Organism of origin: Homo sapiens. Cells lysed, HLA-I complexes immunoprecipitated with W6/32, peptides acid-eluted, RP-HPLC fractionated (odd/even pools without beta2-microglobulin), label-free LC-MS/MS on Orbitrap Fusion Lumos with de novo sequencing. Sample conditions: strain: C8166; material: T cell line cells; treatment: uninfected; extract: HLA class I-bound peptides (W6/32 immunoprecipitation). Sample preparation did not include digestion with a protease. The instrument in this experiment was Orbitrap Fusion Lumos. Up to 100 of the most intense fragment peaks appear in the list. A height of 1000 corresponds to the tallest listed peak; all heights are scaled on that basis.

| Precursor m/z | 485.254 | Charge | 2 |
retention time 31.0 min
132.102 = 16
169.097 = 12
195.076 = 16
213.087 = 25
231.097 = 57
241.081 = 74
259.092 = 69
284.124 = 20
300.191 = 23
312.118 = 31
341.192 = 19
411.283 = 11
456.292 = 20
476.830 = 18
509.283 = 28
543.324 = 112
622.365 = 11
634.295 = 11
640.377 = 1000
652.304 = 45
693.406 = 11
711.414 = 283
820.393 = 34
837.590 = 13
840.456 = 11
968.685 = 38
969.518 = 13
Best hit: EEAPSRPAL
Probability: 0.99
Molecular formula: C41H68N12O15; Calculated monoisotopic mass: 968.4927 Da; Bonds covered: 7 of 8; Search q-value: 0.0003; Precursor neutral mass: 968.493 Da; Order not shown by the fragments: P7-A8
Peak labels:
132.102 → y1
169.097 → internal-AP
231.097 → a2
241.081 → b2-H2O
259.092 → b2
300.191 → y3
312.118 → b3-H2O
341.192 → internal-PSR
456.292 → y4
509.283 → internal-PSRPA
543.324 → y5
622.365 → y6-H2O
640.377 → y6
652.304 → b6-H2O
693.406 → y7-H2O
711.414 → y7
820.393 → b8-H2O
840.456 → y8